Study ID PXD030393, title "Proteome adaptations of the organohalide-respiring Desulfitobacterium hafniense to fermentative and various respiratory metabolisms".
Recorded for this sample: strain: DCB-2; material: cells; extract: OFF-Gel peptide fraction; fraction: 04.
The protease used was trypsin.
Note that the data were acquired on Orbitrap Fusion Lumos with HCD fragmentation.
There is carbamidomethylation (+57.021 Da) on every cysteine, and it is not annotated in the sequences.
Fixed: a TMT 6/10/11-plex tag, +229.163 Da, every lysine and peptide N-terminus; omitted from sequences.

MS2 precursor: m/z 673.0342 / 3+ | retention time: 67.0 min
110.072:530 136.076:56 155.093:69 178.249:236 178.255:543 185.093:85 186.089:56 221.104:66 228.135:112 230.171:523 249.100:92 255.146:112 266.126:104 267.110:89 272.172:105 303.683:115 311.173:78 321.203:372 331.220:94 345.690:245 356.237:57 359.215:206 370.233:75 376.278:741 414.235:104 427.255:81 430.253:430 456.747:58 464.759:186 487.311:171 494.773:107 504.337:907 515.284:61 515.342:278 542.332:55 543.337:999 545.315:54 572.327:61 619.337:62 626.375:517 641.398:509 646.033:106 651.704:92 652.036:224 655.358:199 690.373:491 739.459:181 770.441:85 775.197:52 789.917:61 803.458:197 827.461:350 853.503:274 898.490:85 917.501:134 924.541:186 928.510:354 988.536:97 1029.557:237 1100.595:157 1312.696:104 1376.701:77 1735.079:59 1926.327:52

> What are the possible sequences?
EAIM[Oxidation]LNATTGEHQK
Match confidence: high, 99%

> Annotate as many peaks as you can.
110.072 = immonium H; 186.089 = internal NA; 228.135 = internal LN; 230.171 = intact tag; 249.100 = internal EH-H2O; 266.126 = internal HQ; 267.110 = internal EH; 321.203 = y(3)++; 331.220 = a(1); 359.215 = b(1); 376.278 = y(1); 414.235 = y(5)++; 430.253 = b(2); 464.759 = y(6)++; 487.311 = y(2)-NH3; 504.337 = y(2); 515.284 = y(7)++; 515.342 = a(3); 543.337 = b(3); 626.375 = b(4)-CH4SO; 641.398 = y(3); 651.704 = parent-CH4SO+++; 655.358 = y(10)-H2O++; 690.373 = b(4); 739.459 = b(5)-CH4SO; 770.441 = y(4); 803.458 = b(5); 827.461 = y(5); 853.503 = b(6)-CH4SO; 917.501 = b(6); 924.541 = b(7)-CH4SO; 928.510 = y(6); 988.536 = b(7); 1029.557 = y(7); 1100.595 = y(8); 1312.696 = b(11)-CH4SO; 1376.701 = b(11)

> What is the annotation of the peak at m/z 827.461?
m/z 827.461 is identified as y(5), representing the last 5 residues (GEHQK), charge 1+.